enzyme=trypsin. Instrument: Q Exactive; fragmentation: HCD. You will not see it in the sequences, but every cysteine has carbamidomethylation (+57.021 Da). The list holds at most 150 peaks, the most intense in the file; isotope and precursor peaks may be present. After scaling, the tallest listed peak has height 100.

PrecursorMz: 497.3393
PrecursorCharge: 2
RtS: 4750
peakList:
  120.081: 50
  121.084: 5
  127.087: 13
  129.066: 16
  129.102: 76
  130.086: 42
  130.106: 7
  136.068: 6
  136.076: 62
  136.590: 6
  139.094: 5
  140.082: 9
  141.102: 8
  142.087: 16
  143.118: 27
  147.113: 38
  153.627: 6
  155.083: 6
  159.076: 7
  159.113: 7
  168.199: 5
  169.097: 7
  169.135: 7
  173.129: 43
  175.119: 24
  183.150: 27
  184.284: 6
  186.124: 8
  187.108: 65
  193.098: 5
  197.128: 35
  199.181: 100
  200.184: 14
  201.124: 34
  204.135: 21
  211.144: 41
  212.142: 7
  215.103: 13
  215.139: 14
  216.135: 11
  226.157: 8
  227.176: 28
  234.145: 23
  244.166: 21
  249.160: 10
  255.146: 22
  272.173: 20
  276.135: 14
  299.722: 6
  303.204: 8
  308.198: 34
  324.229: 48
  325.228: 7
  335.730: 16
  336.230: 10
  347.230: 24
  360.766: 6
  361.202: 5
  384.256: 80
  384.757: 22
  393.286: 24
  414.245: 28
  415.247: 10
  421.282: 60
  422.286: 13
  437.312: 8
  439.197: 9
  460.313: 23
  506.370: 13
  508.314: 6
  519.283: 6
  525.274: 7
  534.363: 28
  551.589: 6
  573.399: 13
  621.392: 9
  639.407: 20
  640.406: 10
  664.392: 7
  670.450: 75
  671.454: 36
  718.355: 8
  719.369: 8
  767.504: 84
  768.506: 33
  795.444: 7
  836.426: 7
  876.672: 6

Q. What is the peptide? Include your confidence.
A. LLPPLIISK [0.99]

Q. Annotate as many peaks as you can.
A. 147.11 [y1], 234.15 [y2], 347.23 [y3], 460.31 [y4], 573.40 [y5], 670.45 [y6], 335.73 [y6^2], 767.50 [y7], 384.26 [y7^2], 227.18 [b2], 324.23 [b3], 421.28 [b4], 534.36 [b5], 129.10 [y1-18], 130.09 [y1-17], 216.14 [y2-18], 199.18 [a2], 393.29 [a4], 506.37 [a5], 173.13 [internal IS-28], 183.15 [internal LP-28], 201.12 [internal IS], 211.14 [internal LP], 308.20 [internal LPP], 437.31 [internal PLII], 130.11 [y1-18+i], 200.18 [a2+i], 336.23 [y6^2+i], 384.76 [y7^2+i], 422.29 [b4+i], 671.45 [y6+i], 768.51 [y7+i]

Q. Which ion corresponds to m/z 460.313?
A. m/z 460.313 is assigned as y4, that is, the last 4 residues (IISK), charge 1+.

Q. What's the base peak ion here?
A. m/z 199.181 = a2; the first 2 residues (LL), charge 1+, minus CO.